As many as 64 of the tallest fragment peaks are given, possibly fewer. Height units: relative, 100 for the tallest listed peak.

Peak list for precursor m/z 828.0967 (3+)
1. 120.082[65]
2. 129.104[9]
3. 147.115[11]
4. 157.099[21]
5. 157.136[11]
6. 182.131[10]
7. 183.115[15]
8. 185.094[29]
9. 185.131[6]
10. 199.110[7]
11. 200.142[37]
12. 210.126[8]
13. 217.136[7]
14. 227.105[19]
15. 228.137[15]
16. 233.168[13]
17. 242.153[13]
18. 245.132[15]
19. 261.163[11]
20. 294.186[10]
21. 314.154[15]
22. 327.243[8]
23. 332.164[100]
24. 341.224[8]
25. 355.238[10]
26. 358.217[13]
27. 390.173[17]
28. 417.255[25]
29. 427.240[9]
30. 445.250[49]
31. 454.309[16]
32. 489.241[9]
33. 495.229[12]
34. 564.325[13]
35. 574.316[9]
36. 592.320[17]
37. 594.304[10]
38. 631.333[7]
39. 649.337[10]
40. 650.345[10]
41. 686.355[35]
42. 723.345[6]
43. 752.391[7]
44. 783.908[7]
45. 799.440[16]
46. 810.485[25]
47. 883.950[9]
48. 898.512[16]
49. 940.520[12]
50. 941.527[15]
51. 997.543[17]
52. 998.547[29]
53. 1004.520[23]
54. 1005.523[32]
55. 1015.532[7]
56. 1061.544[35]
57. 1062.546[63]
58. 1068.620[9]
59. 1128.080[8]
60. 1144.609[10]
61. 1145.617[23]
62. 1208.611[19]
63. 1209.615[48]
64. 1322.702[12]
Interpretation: QVPEYVLSAN[Deamidated]YGFGGHNAAVIFK, 15% or QVPEYVLSANYGFGGHN[Deamidated]AAVIFK, 10%
Observed mass: 2481.268 Da
Peak identities (first sequence): F immonium (120.082), a2 (200.142), b2 (228.137), y1 (147.115), y2 (294.186), y17^2+ (883.950), y1-H2O (129.104), y21^2+ (1128.080), b2-H2O (210.126), y21^3+ (752.391), y15^2+ (783.908)

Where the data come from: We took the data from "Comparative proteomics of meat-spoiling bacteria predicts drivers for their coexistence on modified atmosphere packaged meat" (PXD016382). Conditions of this sample: material: bacterial cells; medium: meat simulation medium; time: exponential growth phase. The protein sample was treated with trypsin for digestion. Fragmentation was carried out by HCD, with Q Exactive HF-X as the instrument.